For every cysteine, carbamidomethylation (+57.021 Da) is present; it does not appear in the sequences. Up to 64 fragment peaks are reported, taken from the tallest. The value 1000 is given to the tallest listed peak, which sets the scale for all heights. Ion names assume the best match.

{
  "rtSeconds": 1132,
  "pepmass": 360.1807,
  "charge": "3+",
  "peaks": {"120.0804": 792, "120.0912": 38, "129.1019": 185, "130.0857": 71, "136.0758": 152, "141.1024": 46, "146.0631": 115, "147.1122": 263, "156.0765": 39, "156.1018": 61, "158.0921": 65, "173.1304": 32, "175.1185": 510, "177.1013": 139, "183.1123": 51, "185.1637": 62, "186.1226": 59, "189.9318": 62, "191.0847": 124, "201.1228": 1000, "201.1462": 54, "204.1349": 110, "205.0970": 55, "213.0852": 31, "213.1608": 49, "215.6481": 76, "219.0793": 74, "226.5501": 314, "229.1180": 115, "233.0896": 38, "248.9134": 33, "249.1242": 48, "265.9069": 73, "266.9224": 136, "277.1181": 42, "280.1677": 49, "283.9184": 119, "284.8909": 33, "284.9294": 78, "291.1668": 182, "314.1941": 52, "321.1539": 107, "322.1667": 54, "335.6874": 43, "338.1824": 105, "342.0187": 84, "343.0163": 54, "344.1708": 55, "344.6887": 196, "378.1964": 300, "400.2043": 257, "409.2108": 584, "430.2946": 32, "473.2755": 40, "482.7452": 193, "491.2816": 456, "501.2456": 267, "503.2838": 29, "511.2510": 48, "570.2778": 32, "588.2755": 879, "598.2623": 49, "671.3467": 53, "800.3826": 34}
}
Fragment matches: 120.0804 = Imm-F; 158.0921 = y1-NH3; 175.1185 = y1; 215.6481 = y3++; 280.1677 = y4++; 314.1941 = y2-NH3; 322.1667 = y7+++; 335.6874 = y5-H2O++; 344.6887 = y5++; 400.2043 = y6-H2O++; 409.2108 = y6++; 430.2946 = y3; 482.7452 = y7++; 511.2510 = y8++; 671.3467 = y5-NH3; 800.3826 = y6-NH3
Interpretation: GGFEEEVRR
Match confidence: high
Mods: none
Calculated monoisotopic mass: 1077.5203 Da
Matched intensity: 32%
Bonds covered: 7 of 8
Precursor neutral mass: 1077.520 Da
Order not shown by the fragments: V7-R8

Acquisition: The sample is from Fomitopsis pinicola. The proteins were cleaved with trypsin. The instrument in this experiment was Orbitrap Exploris 480.